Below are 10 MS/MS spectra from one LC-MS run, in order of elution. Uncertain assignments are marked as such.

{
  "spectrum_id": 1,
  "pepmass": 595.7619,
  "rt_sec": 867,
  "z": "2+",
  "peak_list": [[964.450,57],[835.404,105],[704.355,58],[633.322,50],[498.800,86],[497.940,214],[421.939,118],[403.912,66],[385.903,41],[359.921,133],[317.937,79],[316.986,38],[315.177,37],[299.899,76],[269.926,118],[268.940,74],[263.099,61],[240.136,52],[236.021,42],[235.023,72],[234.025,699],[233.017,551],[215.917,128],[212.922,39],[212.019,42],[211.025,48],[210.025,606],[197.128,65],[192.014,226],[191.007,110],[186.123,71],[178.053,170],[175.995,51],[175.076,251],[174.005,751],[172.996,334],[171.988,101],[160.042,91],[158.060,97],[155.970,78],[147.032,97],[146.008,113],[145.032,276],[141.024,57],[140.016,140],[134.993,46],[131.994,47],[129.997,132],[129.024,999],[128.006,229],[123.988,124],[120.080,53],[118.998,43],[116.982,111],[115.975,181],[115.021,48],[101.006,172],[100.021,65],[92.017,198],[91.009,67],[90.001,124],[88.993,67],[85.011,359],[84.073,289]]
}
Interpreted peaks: nothing assigned
Peptide call: none found

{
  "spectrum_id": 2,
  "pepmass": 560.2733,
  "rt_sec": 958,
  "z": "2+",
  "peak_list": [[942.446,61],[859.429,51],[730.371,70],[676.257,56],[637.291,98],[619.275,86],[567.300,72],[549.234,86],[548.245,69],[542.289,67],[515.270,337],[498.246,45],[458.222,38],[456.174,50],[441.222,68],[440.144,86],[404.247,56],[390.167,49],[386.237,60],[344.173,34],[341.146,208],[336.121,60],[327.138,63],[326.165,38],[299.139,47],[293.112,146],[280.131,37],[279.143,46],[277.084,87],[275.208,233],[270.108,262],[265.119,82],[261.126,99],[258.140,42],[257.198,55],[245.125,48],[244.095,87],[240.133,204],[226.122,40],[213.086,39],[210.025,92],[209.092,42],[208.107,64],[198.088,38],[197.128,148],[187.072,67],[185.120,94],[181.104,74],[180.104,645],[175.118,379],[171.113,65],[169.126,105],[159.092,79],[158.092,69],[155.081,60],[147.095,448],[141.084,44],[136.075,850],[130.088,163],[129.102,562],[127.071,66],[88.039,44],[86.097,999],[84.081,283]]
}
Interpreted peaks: {"y2 +KK": 275.208, "y3 +E": 404.247, "y5 +YY": 730.371, "y6 +E": 859.429, "b2 +IM[Oxidation]": 261.126, "b3 +E": 390.167, "y1-H2O": 129.102, "y1-NH3": 130.088, "y2-H2O": 257.198, "y3-H2O": 386.237, "y7-CH4SO": 942.446, "b2-CH4SO": 197.128, "int(M[Oxidation]EY)": 440.144, "int(EYY)": 456.174, "Imm-K-NH3": 84.081, "Imm-L/I": 86.097, "Imm-Y": 136.075}
Peptide call: IM[Oxidation]EYYEKK (confidence 35%)

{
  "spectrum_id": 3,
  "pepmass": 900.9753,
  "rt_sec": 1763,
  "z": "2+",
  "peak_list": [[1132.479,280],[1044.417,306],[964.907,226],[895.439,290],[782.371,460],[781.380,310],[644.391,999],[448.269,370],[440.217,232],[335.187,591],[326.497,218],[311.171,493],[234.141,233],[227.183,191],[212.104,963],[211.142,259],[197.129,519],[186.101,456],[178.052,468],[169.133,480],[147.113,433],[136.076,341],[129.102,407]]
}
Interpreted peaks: {"y1 +K": 147.113, "y2 +S": 234.141, "y3 +T": 335.187, "y4 +L": 448.269, "y6 +PV": 644.391, "b2 +IP": 211.142, "y1-H2O": 129.102}
Peptide call: IPNVENETM[Oxidation]IPVLTSK (confidence 90%)
Calculated monoisotopic mass: 1799.9339 Da
Intensity explained: 35%
Bonds covered: 6 of 15

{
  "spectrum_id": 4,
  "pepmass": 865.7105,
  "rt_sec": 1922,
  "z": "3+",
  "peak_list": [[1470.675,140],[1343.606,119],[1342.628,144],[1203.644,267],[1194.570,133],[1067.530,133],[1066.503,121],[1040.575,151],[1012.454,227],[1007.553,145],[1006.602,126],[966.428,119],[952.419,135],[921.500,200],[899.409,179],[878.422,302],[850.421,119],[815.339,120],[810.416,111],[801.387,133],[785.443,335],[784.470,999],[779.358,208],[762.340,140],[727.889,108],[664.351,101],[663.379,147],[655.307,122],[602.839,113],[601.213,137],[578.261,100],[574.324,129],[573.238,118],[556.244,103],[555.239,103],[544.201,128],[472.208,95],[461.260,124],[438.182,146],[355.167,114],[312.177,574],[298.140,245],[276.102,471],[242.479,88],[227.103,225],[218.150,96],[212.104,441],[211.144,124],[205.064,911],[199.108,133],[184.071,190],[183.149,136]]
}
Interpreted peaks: {"y5": 544.201, "y6 +G": 601.213, "y8 +TL": 815.339, "y9 +H": 952.419, "y12 +FDK": 1342.628, "b2 +M[Oxidation]G": 205.064, "b3 +A": 276.102, "b6 +PEA": 573.238, "b3-CH4SO": 212.104, "int(APE)": 298.140}
Peptide call: M[Oxidation]GAPEAGM[Oxidation]AEYLFDKHTLGHGDES (confidence 90%)
Calculated monoisotopic mass: 2594.1054 Da
Intensity explained: 28%
Bonds covered: 8 of 23

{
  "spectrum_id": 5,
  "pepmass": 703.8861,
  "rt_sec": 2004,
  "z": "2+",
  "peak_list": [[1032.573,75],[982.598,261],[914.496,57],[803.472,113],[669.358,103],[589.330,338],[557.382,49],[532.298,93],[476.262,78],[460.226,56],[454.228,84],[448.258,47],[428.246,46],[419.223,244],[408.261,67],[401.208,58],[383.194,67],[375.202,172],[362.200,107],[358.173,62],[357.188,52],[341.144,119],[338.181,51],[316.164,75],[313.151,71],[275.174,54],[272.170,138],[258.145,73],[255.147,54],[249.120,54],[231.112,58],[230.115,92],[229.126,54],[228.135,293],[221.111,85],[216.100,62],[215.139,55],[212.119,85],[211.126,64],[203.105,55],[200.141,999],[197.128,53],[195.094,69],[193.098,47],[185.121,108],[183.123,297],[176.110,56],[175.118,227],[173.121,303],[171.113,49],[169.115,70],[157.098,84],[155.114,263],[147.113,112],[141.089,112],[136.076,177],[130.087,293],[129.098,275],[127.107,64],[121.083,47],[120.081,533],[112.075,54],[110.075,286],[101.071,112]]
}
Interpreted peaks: {"y1 +K": 147.113, "y2 +Q": 275.174, "y3 +S": 362.200, "y4 +G": 419.223, "y6 +GL": 589.330, "y8 +TL": 803.472, "y10 +TQ": 1032.573, "b2 +NL": 228.135, "b3 +F": 375.202, "y1-NH3": 130.087, "y2-NH3": 258.145, "y4-H2O": 401.208, "y9-NH3": 914.496, "b3-H2O": 357.188, "b3-NH3": 358.173, "a2": 200.141, "int(LG)": 171.113, "int(TL-H2O)": 197.128, "int(TL)": 215.139, "int(SQ)": 216.100, "int(TQ)": 230.115, "Imm-Q": 101.071, "Imm-F": 120.081, "Imm-F iso1": 121.083}
Peptide call: NLFTQTLGLGSQK (confidence 99%)
Calculated monoisotopic mass: 1405.7565 Da
Intensity explained: 48%
Bonds covered: 8 of 12

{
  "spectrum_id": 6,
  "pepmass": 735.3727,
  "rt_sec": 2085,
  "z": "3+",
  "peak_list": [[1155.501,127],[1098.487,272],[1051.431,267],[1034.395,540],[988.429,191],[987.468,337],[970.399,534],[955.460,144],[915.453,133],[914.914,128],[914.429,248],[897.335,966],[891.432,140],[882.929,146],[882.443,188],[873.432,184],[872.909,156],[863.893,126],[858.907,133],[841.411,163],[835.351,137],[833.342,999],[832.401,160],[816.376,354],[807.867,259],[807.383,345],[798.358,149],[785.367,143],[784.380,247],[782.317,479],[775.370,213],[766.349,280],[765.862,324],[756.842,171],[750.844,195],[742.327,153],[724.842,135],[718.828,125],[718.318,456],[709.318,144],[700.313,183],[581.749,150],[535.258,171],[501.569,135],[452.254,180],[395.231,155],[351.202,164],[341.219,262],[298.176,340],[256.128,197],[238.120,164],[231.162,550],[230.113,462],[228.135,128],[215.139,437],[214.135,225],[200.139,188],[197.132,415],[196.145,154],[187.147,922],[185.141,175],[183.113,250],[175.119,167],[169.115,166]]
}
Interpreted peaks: {"b6": 782.317, "b7 +D": 897.335, "b8 +H": 1034.395, "b9^2 +K": 581.749, "b12^2 +GPT": 709.318, "b13^2 +I": 765.862, "b14^2 +T": 816.376, "b15^2 +L": 872.909, "b17^2 +TQ": 987.468, "y3-H2O": 341.219, "b6-CH4SO": 718.318, "b7-CH4SO": 833.342, "b8-CH4SO": 970.399, "b9-CH4SO": 1098.487, "b12-H2O^2": 700.313, "b13-H2O^2": 756.842, "b14-H2O^2": 807.383, "b14-NH3^2": 807.867, "b16-H2O^2": 914.429, "b16-NH3^2": 914.914, "int(GPT-H2O)": 238.120, "int(GPT)": 256.128}
Peptide call: TM[Oxidation]DRFDDHKGPTITLTQIV (confidence 99%)
Calculated monoisotopic mass: 2203.0943 Da
Intensity explained: 45%
Bonds covered: 9 of 18

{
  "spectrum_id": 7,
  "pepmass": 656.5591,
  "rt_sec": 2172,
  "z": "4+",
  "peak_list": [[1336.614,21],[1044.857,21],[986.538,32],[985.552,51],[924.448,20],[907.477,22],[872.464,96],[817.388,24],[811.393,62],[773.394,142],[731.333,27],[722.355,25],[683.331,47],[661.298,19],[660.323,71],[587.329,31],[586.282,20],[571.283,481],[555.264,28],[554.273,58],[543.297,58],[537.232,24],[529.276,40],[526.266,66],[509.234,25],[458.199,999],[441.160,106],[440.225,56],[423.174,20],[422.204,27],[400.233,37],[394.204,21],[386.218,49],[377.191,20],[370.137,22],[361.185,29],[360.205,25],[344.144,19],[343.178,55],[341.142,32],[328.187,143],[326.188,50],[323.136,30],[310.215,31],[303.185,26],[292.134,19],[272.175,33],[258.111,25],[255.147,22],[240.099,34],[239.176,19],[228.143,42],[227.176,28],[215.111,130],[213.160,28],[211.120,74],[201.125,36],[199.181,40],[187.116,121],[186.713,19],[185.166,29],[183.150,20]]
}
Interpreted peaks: {"y4": 554.273, "y5 +E": 683.331, "y6 +Q": 811.393, "y7 +L": 924.448, "b2 +EQ": 258.111, "b5 +TVQ": 586.282, "b2-H2O": 240.099, "b3-H2O": 341.142, "b6-H2O": 731.333}
Peptide call: EQTVQYILTM[Oxidation]VDDM[Oxidation]LQENHQR (confidence 90%)
Calculated monoisotopic mass: 2622.2054 Da
Intensity explained: 8%
Bonds covered: 6 of 20
Looks chimeric with: DVLLVLMEGAPR [z=2] - y2 272.175, b3 328.187, y4 400.233, y5 529.276, y8 872.464, y9 985.552

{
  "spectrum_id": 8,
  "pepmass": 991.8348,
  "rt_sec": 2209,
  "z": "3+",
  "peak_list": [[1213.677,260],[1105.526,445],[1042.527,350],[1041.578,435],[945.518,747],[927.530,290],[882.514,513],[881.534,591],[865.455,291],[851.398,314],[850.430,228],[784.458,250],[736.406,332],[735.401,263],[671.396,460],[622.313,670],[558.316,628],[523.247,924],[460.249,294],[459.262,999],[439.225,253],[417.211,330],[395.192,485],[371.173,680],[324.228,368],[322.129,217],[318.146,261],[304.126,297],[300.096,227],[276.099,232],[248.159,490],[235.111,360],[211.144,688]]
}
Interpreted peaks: {"y2 +TK": 248.159, "y3 +M[Oxidation]": 395.192, "y5 +GA": 523.247, "y6 +V": 622.313, "y7 +I": 735.401, "y9 +PI": 945.518, "b2 +YA": 235.111, "b8": 865.455, "y6-CH4SO": 558.316, "y9-CH4SO": 881.534, "y9-H2O": 927.530, "b3-H2O": 304.126, "b4-H2O": 417.211, "int(SGM)": 276.099, "int(LM[Oxidation]G)": 318.146, "int(PII)": 324.228, "int(C[Carbamidomethyl]PI)": 371.173}
Peptide call: YASILM[Oxidation]GISDGVGTLSGMVC[Carbamidomethyl]PIIVGAM[Oxidation]TK (confidence 65%) / YASILMGISDGVGTLSGM[Oxidation]VC[Carbamidomethyl]PIIVGAM[Oxidation]TK (confidence 25%)
The doubt is over which residue is modified.

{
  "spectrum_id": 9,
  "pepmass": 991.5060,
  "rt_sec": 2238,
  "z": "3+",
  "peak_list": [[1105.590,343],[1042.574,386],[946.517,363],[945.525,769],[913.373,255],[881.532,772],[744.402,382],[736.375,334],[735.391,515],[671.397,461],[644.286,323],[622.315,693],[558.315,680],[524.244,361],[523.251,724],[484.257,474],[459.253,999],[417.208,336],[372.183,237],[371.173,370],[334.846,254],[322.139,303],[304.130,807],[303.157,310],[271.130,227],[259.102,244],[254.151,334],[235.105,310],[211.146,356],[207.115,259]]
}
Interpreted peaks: {"y5": 523.251, "y6 +V": 622.315, "y7 +I": 735.391, "y9 +PI": 945.525, "y10 +C[Carbamidomethyl]": 1105.590, "b2 +YA": 235.105, "b3 +S": 322.139, "b7": 736.375, "y5-CH4SO": 459.253, "y6-NH3^2": 303.157, "b3-H2O": 304.130, "b4-H2O": 417.208, "a2": 207.115, "int(SNG)": 259.102, "int(C[Carbamidomethyl]PI)": 371.173, "int(GISN)": 372.183, "int(C[Carbamidomethyl]PII)": 484.257}
Peptide call: YASILMGISNGVGTLSGM[Oxidation]VC[Carbamidomethyl]PIIVGAM[Oxidation]TK (confidence 90%)
Calculated monoisotopic mass: 2971.4891 Da
Intensity explained: 61%
Bonds covered: 8 of 28

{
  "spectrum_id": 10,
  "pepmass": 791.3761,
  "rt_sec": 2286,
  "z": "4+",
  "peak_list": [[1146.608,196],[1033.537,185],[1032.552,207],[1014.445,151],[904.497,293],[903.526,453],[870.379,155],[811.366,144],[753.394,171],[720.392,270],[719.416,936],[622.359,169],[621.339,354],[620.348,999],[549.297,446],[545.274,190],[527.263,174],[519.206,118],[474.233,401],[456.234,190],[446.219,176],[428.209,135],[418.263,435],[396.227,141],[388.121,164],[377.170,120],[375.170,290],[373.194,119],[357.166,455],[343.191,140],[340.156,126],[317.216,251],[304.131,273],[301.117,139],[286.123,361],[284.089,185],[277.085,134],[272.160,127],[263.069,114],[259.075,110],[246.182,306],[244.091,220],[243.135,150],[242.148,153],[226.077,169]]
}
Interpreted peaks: {"y2 +VK": 246.182, "y3 +A": 317.216, "y4 +T": 418.263, "y5 +M": 549.297, "y6 +A": 620.348, "y7 +V": 719.416, "y9 +LA": 903.526, "y10 +E": 1032.552, "y11 +N": 1146.608, "b3 +GQD": 301.117, "y12-H2O^2": 621.339, "b3-NH3": 284.089, "b15-NH3^2": 870.379, "int(AVA)": 242.148, "int(LE)": 243.135, "int(QD)": 244.091, "int(M[Oxidation]E-H2O)": 259.075, "int(DM[Oxidation])": 263.069, "int(TAV)": 272.160, "int(M[Oxidation]E)": 277.085, "int(AMT)": 304.131, "int(M[Oxidation]IN)": 375.170, "int(NELA)": 428.209, "int(LEEM[Oxidation])": 519.206}
Peptide call: GQDM[Oxidation]ETEAHQNKLEEM[Oxidation]INELAVAMTAVK (confidence 90%)
Calculated monoisotopic mass: 3161.4679 Da
Intensity explained: 62%
Bonds covered: 10 of 27

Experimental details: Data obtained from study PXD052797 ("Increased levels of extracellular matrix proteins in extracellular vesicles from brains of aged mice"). Taxon: Mus musculus. The study asks how aging changes the amount and protein cargo of extracellular vesicles in the mouse brain. EV fractions were isolated from hemibrains of 4-, 12- and 22-month-old mice (6 per age, both sexes) and profiled by label-free proteomics. Recorded for this sample: strain: C57BL/6J; material: brain extracellular vesicles. For digestion, trypsin was used. For these measurements the instrument was Q Exactive HF.